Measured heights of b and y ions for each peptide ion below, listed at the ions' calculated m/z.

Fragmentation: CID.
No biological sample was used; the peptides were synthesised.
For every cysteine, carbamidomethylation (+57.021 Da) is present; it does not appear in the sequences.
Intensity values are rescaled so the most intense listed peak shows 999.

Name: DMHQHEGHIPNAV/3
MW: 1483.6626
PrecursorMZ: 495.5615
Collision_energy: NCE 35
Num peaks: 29
189.1234 36 y2
247.0747 14 b2
256.5997 4 b4^2+
303.1663 5 y3
325.1292 26 b5^2+
354.1954 4 y7^2+
384.1336 41 b3
389.6505 24 b6^2+
400.2191 77 y4
418.7167 33 y8^2+
486.6907 136 b8^2+
487.2462 45 y9^2+
512.1922 10 b4
513.3031 15 y5
543.2327 403 b9^2+
551.2755 16 y10^2+
591.7591 27 b10^2+
619.8049 48 y11^2+
648.7806 422 b11^2+
649.2511 412 b5
684.2991 999 b12^2+
707.3835 9 y7
778.2937 8 b6
835.3152 4 b7
836.4261 10 y8
972.3741 12 b8
973.4850 6 y9
1085.4581 45 b9
1101.5436 1 y10

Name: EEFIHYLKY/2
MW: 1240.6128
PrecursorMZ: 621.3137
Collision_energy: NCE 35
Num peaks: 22
182.0812 75 y1
259.0925 132 b2
310.1761 446 y2
362.1949 80 y5^2+
406.1609 164 b3
410.1872 9 b6^2+
418.7369 61 y6^2+
423.2602 215 y3
466.7292 53 b7^2+
492.2711 417 y7^2+
519.2449 44 b4
530.7767 523 b8^2+
556.7924 150 y8^2+
586.3235 609 y4
656.3038 240 b5
723.3824 999 y5
819.3672 211 b6
836.4665 227 y6
932.4512 878 b7
983.5349 304 y7
1060.5463 156 b8
1112.5775 5 y8

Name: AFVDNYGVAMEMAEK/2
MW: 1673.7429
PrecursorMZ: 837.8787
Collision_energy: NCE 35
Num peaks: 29
276.1554 19 y2
318.1812 28 b3
347.1925 48 y3
433.2082 39 b4
478.2330 98 y4
483.2252 3 y9^2+
547.2511 40 b5
607.2756 211 y5
621.7783 14 y11^2+
679.2917 15 y12^2+
710.3144 171 b6
728.8260 159 y13^2+
738.3161 267 y6
767.3359 34 b7
802.3602 38 y14^2+
809.3532 857 y7
866.4043 97 b8
908.4216 142 y8
937.4414 70 b9
965.4431 999 y9
1068.4819 70 b10
1128.5063 237 y10
1197.5245 60 b11
1242.5493 147 y11
1328.5649 48 b12
1357.5763 236 y12
1399.6021 41 b13
1456.6447 64 y13
1528.6447 60 b14

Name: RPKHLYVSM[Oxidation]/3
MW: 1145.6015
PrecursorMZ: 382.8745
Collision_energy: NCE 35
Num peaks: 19
166.0532 246 y1
191.6317 1 b3^2+
253.0853 217 y2
254.1611 96 b2
260.1612 19 b4^2+
316.7032 141 b5^2+
352.1537 46 y3
382.2561 9 b3
383.1836 5 y6^2+
398.2348 97 b6^2+
447.2311 12 y7^2+
447.7690 752 b7^2+
491.2851 999 b8^2+
495.7575 4 y8^2+
515.2170 46 y4
519.3150 5 b4
628.3011 10 y5
632.3991 3 b5
765.3600 2 y6

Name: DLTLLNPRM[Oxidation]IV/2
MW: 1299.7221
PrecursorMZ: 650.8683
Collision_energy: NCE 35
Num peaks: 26
229.1183 20 b2
231.1703 11 y2
316.1834 1 y5^2+
330.1660 82 b3
373.2049 2 y6^2+
378.2057 16 y3
429.7469 12 y7^2+
443.2500 148 b4
462.2691 1 b8^2+
486.2890 56 y8^2+
534.3068 28 y4
535.7868 215 b9^2+
536.8128 224 y9^2+
556.3341 441 b5
592.3288 225 b10^2+
631.3596 601 y5
670.3770 144 b6
745.4025 999 y6
767.4298 11 b7
858.4866 348 y7
923.5309 34 b8
971.5707 94 y8
1070.5663 83 b9
1072.6183 31 y9
1183.6504 6 b10
1185.7024 1 y10

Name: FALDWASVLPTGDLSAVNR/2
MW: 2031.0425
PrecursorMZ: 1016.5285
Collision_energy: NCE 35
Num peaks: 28
388.2303 9 y3
447.2238 15 b4
459.2674 16 y4
546.2994 35 y5
633.3031 30 b5
659.3835 92 y6
704.3402 61 b6
774.4105 83 y7
791.3723 55 b7
793.4203 16 y15^2+
831.4319 40 y8
850.9338 20 y16^2+
890.4407 320 b8
907.4758 38 y17^2+
932.4796 24 y9
942.9943 28 y18^2+
1003.5247 188 b9
1029.5323 999 y10
1100.5775 25 b10
1142.6165 859 y11
1241.6848 49 y12
1258.6466 35 b12
1328.7168 119 y13
1373.6736 11 b13
1399.7540 82 y14
1486.7577 32 b14
1573.7897 34 b15
1585.8333 28 y15

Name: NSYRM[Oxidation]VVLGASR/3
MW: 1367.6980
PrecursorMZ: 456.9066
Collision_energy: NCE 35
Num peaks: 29
167.0977 9 y3^2+
175.1190 46 y1
195.6084 8 y4^2+
202.0822 39 b2
252.1505 175 y5^2+
261.1270 25 b4^2+
262.1510 55 y2
301.6847 43 y6^2+
333.1881 102 y3
334.6447 34 b5^2+
351.2189 17 y7^2+
365.1456 31 b3
384.1789 129 b6^2+
390.2096 979 y4
424.7366 96 y8^2+
433.7131 823 b7^2+
490.2551 584 b8^2+
502.7871 46 y9^2+
503.2936 999 y5
518.7659 120 b9^2+
521.2466 12 b4
584.3188 214 y10^2+
602.3621 114 y6
627.8348 45 y11^2+
668.2820 25 b5
701.4304 22 y7
767.3505 80 b6
848.4658 17 y8
866.4189 127 b7

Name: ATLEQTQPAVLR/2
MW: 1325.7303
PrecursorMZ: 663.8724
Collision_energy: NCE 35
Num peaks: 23
286.1761 11 b3
288.2030 264 y2
342.2136 5 y6^2+
387.2714 82 y3
415.2187 62 b4
456.7667 8 y8^2+
458.3085 29 y4
521.2880 32 y9^2+
543.2773 90 b5
555.3613 999 y5
577.8300 128 y10^2+
628.3539 27 y11^2+
644.3250 137 b6
683.4199 231 y6
772.3835 406 b7
784.4676 267 y7
869.4363 8 b8
912.5261 167 y8
940.4734 38 b9
1039.5419 299 b10
1041.5687 86 y9
1152.6259 67 b11
1154.6528 7 y10

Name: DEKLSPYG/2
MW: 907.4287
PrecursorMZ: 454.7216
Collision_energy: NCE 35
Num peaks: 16
239.1026 68 y2
245.0768 141 b2
287.1476 4 b5^2+
332.6869 5 y6^2+
336.1554 633 y3
373.1718 65 b3
397.2082 136 y7^2+
417.2056 999 b7^2+
423.1874 237 y4
486.2558 185 b4
536.2715 71 y5
573.2878 445 b5
664.3665 471 y6
670.3406 227 b6
793.4091 1 y7
833.4039 25 b7

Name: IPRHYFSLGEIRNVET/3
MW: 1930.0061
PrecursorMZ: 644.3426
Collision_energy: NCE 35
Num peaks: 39
184.1263 1 b3^2+
211.1441 1 b2
249.1081 19 y2
334.1874 22 b5^2+
348.1765 3 y3
366.2060 1 y6^2+
367.2452 4 b3
407.7216 84 b6^2+
451.2376 135 b7^2+
459.2380 3 y8^2+
462.2195 6 y4
504.3041 29 b4
507.7796 235 b8^2+
515.7800 15 y9^2+
536.2903 79 b9^2+
559.2960 7 y10^2+
600.8116 272 b10^2+
618.3206 83 y5
632.8303 108 y11^2+
657.3537 50 b11^2+
667.3674 21 b5
714.3619 13 y12^2+
731.4046 62 y6
735.4042 81 b12^2+
782.8914 6 y13^2+
792.4257 104 b13^2+
814.4359 24 b6
841.9599 787 b14^2+
860.4472 47 y7
901.4679 40 b7
906.4812 999 b15^2+
909.4683 24 y15^2+
917.4687 177 y8
1014.5519 15 b8
1030.5527 24 y9
1071.5735 7 b9
1117.5848 32 y10
1200.6160 7 b10
1264.6532 1 y11